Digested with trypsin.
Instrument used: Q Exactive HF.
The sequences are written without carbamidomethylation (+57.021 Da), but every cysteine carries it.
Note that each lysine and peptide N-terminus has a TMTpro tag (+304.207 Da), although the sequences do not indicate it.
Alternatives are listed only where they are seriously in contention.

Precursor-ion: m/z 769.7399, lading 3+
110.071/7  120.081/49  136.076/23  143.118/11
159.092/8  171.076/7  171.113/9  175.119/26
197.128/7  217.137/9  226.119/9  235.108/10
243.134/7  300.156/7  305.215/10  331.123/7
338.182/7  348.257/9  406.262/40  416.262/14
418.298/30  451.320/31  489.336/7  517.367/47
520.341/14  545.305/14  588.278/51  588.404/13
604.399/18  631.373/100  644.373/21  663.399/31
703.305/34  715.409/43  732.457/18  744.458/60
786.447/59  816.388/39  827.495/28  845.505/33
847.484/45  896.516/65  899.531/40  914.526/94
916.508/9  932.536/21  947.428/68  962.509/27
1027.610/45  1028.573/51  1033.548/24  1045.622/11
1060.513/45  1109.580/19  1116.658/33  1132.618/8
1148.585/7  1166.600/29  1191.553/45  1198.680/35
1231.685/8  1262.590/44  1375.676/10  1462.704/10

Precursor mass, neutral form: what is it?
By the relation M = (m/z − 1.00728) × 3, M is 2306.198 Da.

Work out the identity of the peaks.
y1 175.119
y2 338.182
y4 588.278
y5 703.305
y6 816.388
y7 947.428
y8 1060.513
y9 1191.553
y10 1262.590
y11 1375.676
y12 1462.704
b1 406.262
b3 631.373
b4 744.458
b5 845.505
b6 932.536
b7 1045.622
b8 1116.658
b5-H2O 827.495
b6-H2O 914.526
b7-H2O 1027.610
int(PQ) 226.119
imm. Y 136.076
whole tag 305.215

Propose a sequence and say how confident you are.
#1 TPQLTSLAMLMLDSYYR	99%

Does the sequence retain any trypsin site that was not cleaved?
None present.